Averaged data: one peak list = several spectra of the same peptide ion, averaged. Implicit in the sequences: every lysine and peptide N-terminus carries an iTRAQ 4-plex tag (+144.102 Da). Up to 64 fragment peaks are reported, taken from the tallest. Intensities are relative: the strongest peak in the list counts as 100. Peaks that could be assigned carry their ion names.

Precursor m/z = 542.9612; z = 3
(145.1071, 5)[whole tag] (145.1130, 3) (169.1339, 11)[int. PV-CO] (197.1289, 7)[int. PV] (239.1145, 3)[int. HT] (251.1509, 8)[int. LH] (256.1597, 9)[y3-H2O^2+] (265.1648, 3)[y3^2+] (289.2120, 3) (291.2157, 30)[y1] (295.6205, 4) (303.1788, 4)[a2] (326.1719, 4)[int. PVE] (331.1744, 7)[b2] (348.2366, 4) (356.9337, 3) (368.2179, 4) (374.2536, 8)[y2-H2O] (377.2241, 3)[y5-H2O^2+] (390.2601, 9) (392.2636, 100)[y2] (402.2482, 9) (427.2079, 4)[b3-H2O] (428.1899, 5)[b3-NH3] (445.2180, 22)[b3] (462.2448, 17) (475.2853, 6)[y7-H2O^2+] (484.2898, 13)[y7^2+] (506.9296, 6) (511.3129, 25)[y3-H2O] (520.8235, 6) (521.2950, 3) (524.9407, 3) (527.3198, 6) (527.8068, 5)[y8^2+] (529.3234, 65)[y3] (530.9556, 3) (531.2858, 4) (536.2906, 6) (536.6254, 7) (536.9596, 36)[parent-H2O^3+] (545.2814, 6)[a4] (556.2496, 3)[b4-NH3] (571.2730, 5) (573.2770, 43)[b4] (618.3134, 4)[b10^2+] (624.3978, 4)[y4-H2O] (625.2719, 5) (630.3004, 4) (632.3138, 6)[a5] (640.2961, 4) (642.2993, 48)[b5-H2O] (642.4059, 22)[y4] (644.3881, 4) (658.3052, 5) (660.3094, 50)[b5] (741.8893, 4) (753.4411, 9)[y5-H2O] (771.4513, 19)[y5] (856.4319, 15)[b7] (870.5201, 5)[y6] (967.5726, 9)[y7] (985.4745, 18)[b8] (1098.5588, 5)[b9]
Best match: GENQSPVELHTK
ID confidence: 0.99
Other possibilities: -
Calculated monoisotopic mass: 1625.8617 Da; Matched intensity: 84%; Backbone bonds with an ion: 10 of 11

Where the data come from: Sample species: Plasmodium falciparum. Fragmentation was done with HCD.